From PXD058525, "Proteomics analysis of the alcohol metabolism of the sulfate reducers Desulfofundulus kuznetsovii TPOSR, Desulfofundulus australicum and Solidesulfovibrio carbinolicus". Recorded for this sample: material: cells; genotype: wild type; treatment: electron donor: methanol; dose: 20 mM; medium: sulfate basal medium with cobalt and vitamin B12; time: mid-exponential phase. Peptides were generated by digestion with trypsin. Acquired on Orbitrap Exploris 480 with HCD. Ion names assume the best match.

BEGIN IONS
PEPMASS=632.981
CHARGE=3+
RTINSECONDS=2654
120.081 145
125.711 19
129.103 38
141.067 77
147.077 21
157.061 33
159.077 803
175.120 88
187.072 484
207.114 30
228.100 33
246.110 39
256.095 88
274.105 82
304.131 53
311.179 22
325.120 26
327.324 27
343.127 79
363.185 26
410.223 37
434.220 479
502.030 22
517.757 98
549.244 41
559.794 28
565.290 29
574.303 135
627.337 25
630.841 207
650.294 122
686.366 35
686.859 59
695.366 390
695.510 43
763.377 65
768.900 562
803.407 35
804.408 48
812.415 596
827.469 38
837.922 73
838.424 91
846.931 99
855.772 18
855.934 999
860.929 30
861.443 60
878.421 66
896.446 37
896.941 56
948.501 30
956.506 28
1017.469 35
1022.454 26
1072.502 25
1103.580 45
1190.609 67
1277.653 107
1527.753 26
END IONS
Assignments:
| m/z | ion |
|---|---|
| 175.120 | y1 +R |
| 363.185 | y3 +GM |
| 434.220 | y4 +A |
| 549.244 | y5 +D |
| 650.294 | y6 +T |
| 763.377 | y7 +L |
| 878.421 | y8 +D |
| 517.757 | y9(2+) +R |
| 574.303 | y10(2+) +I |
| 630.841 | y11(2+) +L |
| 695.366 | y12(2+) +E |
| 768.900 | y13(2+) +F |
| 812.415 | y14(2+) +S |
| 855.934 | y15(2+) +S |
| 187.072 | b2 +DA |
| 274.105 | b3 +S |
| 1017.469 | y9-NH3 |
| 565.290 | y10-H2O(2+) |
| 686.366 | y12-H2O(2+) |
| 686.859 | y12-NH3(2+) |
| 803.407 | y14-H2O(2+) |
| 846.931 | y15-H2O(2+) |
| 256.095 | b3-H2O |
| 343.127 | b4-H2O |
| 159.077 | a2 |
| 246.110 | a3 |
| 120.081 | imm(F) |
Call: DASSFELIRDLTDAGMR [almost certain, 99%]
Modifications: none
Chemical formula: C79H129N23O29S
Monoisotopic mass: 1895.9047 Da
Explained intensity: 81%
Bonds covered: 14 of 16
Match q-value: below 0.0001
Protein match: UDP-glucose 6-dehydrogenase (C3Y92_12650, A0A4P6I2H5)
Measured neutral mass: 1895.921 Da
Residues whose order the peaks leave open: D1-A2, G15-M16